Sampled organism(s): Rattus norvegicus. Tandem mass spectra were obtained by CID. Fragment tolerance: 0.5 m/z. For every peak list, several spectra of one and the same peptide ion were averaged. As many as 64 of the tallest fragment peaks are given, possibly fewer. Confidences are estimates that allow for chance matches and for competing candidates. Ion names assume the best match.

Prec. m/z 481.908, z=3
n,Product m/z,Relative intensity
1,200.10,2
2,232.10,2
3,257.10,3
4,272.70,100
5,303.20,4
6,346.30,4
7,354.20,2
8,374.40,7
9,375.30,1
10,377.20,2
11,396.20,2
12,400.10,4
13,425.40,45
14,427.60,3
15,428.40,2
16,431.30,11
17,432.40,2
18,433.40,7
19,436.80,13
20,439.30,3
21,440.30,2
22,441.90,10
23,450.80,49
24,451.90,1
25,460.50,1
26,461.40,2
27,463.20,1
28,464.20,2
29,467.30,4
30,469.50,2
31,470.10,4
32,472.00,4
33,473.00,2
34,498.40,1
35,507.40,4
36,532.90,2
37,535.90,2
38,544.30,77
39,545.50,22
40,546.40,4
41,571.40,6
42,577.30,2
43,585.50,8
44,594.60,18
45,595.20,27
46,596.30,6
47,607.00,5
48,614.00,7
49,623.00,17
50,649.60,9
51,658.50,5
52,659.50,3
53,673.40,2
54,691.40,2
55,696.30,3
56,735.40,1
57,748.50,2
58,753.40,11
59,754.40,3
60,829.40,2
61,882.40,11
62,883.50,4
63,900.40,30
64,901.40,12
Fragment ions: 303.20 y_2 +RK, 374.40 y_3 +A, 431.30 y_4 +G, 544.30 y_5 +L, 272.70 y_5++, 425.40 y_8++ +GM(ox)T, 607.00 y_11++ +YEA, 658.50 y_12++ +C, 232.10 b_2 +KC, 595.20 b_5 +YEA, 900.40 b_8 +GM(ox)T, 450.80 b_8++, 535.90 b_10++ +LG, 571.40 b_11++ +A, 577.30 b_5-H2O, 882.40 b_8-H2O, 441.90 b_8-H2O++, 649.60 b_12++ or y_12-H2O++, 375.30 y_3 iso1, 432.40 y_4 iso1, 596.30 b_5 iso1, 883.50 b_8-H2O iso1, 901.40 b_8 iso1
Peptide: KCYEAGM(ox)TLGARK
Conf.: strong
Not ruled out: KCYEAGTM(ox)LGARK, very weak
Explained intensity: 70%
Backbone bonds with an ion: 7 of 12
Protein: Androgen receptor (Ar, P15207)
Position in protein: 601-613